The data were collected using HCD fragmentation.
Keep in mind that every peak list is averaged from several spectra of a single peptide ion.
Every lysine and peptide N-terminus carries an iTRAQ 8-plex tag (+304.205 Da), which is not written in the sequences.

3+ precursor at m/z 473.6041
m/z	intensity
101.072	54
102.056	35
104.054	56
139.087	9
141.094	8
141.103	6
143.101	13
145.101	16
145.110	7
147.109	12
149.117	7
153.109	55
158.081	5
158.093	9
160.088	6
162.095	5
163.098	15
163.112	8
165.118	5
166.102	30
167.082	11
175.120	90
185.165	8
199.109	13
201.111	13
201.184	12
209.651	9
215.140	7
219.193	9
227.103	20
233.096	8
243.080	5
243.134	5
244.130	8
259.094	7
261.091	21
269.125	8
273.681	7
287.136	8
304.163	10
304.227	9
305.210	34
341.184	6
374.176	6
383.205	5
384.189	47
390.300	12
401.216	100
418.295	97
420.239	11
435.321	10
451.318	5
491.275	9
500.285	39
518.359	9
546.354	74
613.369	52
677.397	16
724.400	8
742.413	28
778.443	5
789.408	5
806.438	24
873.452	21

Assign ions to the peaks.
175.120: y1
304.163: y2
401.216: y3
201.111: y3(2+)
500.285: y4
613.369: y5
742.413: y6
873.452: y7
418.295: b1
546.354: b2
677.397: b3
806.438: b4
158.093: y1-17
287.136: y2-17
383.205: y3-18
384.189: y3-17
724.400: y6-18
789.408: b4-17
390.300: a1
518.359: a2
778.443: a4
199.109: internal-PE-28
215.140: internal-EL-28
227.103: internal-PE
233.096: internal-ME-28
243.080: internal-ME-18
243.134: internal-EL
261.091: internal-ME
374.176: internal-MEL
101.072: imm(Q)
102.056: imm(E)
104.054: imm(M)
305.210: tag ion

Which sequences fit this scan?
LQMELVPER
Match confidence: confident, 99%